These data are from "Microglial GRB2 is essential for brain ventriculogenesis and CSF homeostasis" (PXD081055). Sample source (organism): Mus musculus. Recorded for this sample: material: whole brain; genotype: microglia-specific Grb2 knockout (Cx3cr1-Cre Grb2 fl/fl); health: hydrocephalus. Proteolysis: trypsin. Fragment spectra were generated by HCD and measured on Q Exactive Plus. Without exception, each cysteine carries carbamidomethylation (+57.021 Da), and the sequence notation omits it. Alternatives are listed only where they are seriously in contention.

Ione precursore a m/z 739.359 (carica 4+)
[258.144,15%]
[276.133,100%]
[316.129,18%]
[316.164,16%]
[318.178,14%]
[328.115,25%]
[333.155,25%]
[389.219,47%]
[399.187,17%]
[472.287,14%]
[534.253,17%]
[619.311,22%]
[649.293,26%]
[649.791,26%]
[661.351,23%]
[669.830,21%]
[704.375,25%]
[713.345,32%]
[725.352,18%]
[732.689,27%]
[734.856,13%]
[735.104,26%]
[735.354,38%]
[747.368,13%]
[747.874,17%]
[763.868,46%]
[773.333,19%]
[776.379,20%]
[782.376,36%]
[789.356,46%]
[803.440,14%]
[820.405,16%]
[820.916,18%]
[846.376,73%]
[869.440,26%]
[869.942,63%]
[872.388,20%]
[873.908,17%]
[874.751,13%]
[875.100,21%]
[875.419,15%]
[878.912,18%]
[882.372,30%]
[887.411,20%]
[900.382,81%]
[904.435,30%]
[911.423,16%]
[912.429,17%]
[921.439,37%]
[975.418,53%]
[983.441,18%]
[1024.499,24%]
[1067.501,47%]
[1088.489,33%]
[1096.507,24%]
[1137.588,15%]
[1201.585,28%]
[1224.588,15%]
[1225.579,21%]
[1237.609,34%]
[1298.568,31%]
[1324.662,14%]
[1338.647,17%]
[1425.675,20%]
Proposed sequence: QGFPDRESPVSDLTSTGLYQDKQEEK
Est. probability: 90%
Runners-up: none
PTMs: none
Monoisotopic mass: 2953.3941 Da
Explained intensity: 45%
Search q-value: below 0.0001
Taxon: Mus musculus
Observed mass: 2953.407 Da
Order taken from the database: Q1-F3, P4-V10, S11-D12, G17-L18, K22-K26
Ions assigned: b8-NH3 900.382, y8 1067.501, y13(2+) 763.868, prec-NH3(4+) iso1 735.354, y16(2+) 921.439, y10 1237.609, y12(2+) 713.345, b12-NH3 1298.568, y7 904.435, b12-NH3(2+) 649.791, prec-NH3(4+) 735.104, b12-H2O(2+) 649.293, b3 333.155, b10-NH3 1096.507, y5 661.351, y10(2+) 619.311, y11(2+) 669.830, y12 1425.675, y7-NH3 887.411, y6 776.379, b3-NH3 316.129, b17-H2O(2+) 878.912, y8(2+) 534.253, internal-PVSD 399.187, y16-H2O(2+) 912.429, y11 1338.647, y14(2+) 820.405, y2-H2O 258.144, y23(3+) 874.751, prec-H2O(4+) 734.856
Apparently also in the isolation window: FQILEGPPESM(+15.99)GR/2 at m/z 738.86, with b2 276.133, b3 389.219, y7 789.356, y8 846.376, y9 975.418, y11 1201.585